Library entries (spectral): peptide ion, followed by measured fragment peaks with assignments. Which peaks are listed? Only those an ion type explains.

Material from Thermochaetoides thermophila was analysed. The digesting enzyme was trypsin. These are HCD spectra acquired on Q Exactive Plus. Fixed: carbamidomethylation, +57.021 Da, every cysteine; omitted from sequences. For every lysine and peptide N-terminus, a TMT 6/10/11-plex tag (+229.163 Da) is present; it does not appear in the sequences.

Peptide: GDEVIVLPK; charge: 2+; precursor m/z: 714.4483
(230.170, 70) "cleaved tag", (376.275, 43) "y1", (402.218, 19) "b2", (473.327, 100) "y2", (531.260, 25) "b3", (586.412, 26) "y3", (602.331, 7) "a4", (630.328, 42) "b4", (685.480, 19) "y4", (743.412, 55) "b5"
(798.565, 16) "y5", (842.481, 66) "b6", (897.633, 7) "y6", (955.565, 61) "b7"
Match confidence: 0.99

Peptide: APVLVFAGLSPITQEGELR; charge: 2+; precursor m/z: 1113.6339
(169.133, 8) "int(PV-CO)", (175.119, 15) "y1", (197.128, 16) "int(PV)", (230.170, 64) "cleaved tag", (273.212, 51) "a1", (288.202, 18) "y2", (301.206, 100) "b1", (310.211, 19) "int(PVL)", (398.259, 11) "b2", (409.280, 8) "int(PVLV)"
(469.333, 16) "a3", (474.266, 18) "y4", (497.327, 40) "b3", (582.416, 15) "a4", (603.307, 5) "y5", (610.411, 64) "b4", (681.481, 7) "a5", (709.479, 54) "b5", (731.365, 6) "y6", (832.412, 7) "y7"
(856.548, 28) "b6", (927.586, 22) "b7", (984.607, 18) "b8", (1042.550, 36) "y9", (1097.690, 16) "b9", (1129.582, 31) "y10", (1184.721, 15) "b10", (1242.669, 9) "y11", (1299.687, 41) "y12", (1370.724, 35) "y13"
(1517.792, 50) "y14", (1616.860, 19) "y15", (1729.944, 7) "y16"
Match confidence: 0.99

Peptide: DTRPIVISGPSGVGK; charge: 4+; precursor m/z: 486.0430
(157.097, 3) "int(GV)", (230.170, 6) "cleaved tag", (345.196, 5) "b1", (376.275, 11) "y1", (406.744, 2) "b5++", (433.296, 100) "y2", (456.278, 9) "b6++", (512.821, 8) "b7++", (532.365, 6) "y3", (547.332, 6) "b8-H2O++"
(556.337, 14) "b8++", (575.842, 9) "b9-H2O++", (584.847, 60) "b9++", (589.386, 8) "y4", (633.374, 4) "b10++", (667.885, 6) "b11-H2O++", (676.420, 8) "y5", (676.890, 19) "b11++", (696.395, 14) "b12-H2O++", (705.400, 37) "b12++"
(1168.689, 3) "b9"
Match confidence: 0.99

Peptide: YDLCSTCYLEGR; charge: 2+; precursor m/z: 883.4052
(133.043, 9) "imm C(cam)", (136.075, 29) "imm Y", (158.092, 11) "y1-NH3", (175.118, 25) "y1", (230.169, 75) "cleaved tag", (232.140, 64) "y2", (365.237, 20) "a1", (393.232, 28) "b1", (508.259, 100) "b2", (621.343, 24) "b3"
(637.329, 9) "y5", (753.376, 9) "a4", (781.373, 28) "b4", (868.406, 18) "b5", (874.400, 19) "prec-H2O++", (874.899, 27) "prec-NH3++", (898.408, 11) "y7", (951.440, 11) "b6-H2O", (969.453, 19) "b6", (985.438, 22) "y8"
(1101.489, 12) "a7", (1129.484, 26) "b7", (1145.467, 31) "y9", (1258.552, 67) "y10", (1264.554, 9) "a8", (1292.547, 24) "b8", (1373.577, 37) "y11", (1534.669, 12) "b10"
Match confidence: 0.99